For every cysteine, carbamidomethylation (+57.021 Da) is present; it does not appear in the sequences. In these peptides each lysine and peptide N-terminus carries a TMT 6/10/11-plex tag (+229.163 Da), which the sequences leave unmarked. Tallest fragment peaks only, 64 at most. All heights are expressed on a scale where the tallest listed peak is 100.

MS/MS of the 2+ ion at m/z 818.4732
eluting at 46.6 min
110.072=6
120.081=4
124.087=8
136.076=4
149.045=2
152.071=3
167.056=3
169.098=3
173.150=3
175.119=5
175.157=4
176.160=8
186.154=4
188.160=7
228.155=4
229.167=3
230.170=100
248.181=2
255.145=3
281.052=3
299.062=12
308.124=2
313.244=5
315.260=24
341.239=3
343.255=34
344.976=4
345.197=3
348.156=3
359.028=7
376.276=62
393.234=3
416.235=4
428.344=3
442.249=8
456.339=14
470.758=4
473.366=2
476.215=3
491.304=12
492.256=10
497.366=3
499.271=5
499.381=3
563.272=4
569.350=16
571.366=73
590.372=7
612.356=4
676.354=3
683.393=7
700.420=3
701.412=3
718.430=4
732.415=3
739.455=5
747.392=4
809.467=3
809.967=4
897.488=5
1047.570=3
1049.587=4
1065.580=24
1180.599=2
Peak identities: nothing assigned
Peptide call: none found

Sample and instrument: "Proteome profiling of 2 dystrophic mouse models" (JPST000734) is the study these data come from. The sample originates from Mus musculus. For digestion, trypsin was used. Data were collected with HCD fragmentation on Q Exactive.